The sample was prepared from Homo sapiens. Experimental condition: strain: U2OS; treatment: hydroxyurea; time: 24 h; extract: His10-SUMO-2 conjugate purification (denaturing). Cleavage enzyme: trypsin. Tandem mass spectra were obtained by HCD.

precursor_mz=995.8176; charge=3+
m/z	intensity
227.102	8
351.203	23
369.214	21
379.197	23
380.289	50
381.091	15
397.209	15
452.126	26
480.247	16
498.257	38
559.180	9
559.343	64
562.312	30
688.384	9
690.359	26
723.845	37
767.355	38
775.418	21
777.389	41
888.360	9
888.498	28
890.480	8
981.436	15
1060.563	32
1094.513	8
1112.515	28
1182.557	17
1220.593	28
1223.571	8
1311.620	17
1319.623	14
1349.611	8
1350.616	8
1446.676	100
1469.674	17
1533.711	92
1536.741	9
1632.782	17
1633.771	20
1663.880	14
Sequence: (-17.03)-QVSVTNDGSQLGALVSPEC(+57.02)GDLSEPTTLK
Assignment confidence: 90%
Mods: cyclisation to pyroglutamate on the N-terminus and carbamidomethylation on C19; Molecular formula: C125H205N33O49S; Calculated monoisotopic mass: 2984.4285 Da; Precursor error: +0.8 ppm; Matched intensity: 69%; Bond coverage: 13 of 28; Protein: IQ motif and SEC7 domain-containing protein 1 (IQSEC1, Q6DN90); Residues: 196-224; Order taken from the database: Q1-V4, N6-L11, G12-L14, G20-D21, P25-K29
Matched peaks: 559.34 y5, 688.38 y6, 775.42 y7, 888.50 y8, 1060.56 y10, 1220.59 y11, 1349.61 y12, 1446.68 y13, 723.85 y13(2+), 1533.71 y14, 767.36 y14(2+), 1632.78 y15, 397.21 b4, 498.26 b5, 1112.52 b11, 379.20 b4-H2O, 480.25 b5-H2O, 981.44 b10-H2O, 1094.51 b11-H2O, 1223.57 b13-NH3, 369.21 a4, 227.10 PE internal, 559.18 PEC(+57.02)GD internal, 1350.62 y12+i, 1633.77 y15+i